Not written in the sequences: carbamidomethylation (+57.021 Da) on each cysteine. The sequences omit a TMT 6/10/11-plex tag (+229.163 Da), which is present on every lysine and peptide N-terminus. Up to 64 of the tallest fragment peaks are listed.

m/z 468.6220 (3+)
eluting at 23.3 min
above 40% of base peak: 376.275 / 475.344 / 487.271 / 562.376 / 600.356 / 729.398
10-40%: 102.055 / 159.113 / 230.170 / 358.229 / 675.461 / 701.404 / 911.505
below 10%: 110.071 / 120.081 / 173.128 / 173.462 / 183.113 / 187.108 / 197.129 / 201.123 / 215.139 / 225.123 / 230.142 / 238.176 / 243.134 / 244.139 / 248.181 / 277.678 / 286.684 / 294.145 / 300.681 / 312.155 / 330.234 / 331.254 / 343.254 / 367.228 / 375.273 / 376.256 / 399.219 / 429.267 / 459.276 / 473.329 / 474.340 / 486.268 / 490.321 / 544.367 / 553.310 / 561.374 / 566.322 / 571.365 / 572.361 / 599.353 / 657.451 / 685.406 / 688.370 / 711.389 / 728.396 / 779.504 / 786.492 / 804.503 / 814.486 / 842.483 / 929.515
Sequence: QELELSVK (confidence 99%)
Mods: only the fixed ones; Molecular formula: C57[13C]8H112N12[15N]2O19; Monoisotopic mass: 1402.8437 Da; Backbone bonds with an ion: 7 of 7; From protein: UTP--glucose-1-phosphate uridylyltransferase (UGP2, Q16851); Residues: 26-33; Species: Homo sapiens; Neutral mass: 1402.844 Da; Order not fixed by the main ion series: none
Peaks accounted for:
102.055	Imm-E
159.113	int(SV-CO)
173.128	int(LS-CO)
183.113	int(LS-H2O)
187.108	int(SV)
201.123	int(LS)
215.139	int(EL-CO)
225.123	int(EL-H2O)
230.170	intact tag
238.176	y2^2
243.134	int(EL)
330.234	a1
358.229	b1
376.275	y1
459.276	a2
475.344	y2
487.271	b2
544.367	y3-H2O
562.376	y3
572.361	a3
600.356	b3
657.451	y4-H2O
675.461	y4
701.404	a4
711.389	b4-H2O
729.398	b4
786.492	y5-H2O
804.503	y5
814.486	a5
842.483	b5
911.505	b6-H2O
929.515	b6

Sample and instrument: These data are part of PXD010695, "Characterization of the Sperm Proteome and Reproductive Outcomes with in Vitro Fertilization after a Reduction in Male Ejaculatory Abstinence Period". The sample under study is from Homo sapiens. Conditions of this sample: material: sperm from semen; clinical group: normal. Proteins were proteolysed with trypsin. The measurements used Orbitrap Fusion as the mass spectrometer and HCD for fragmentation.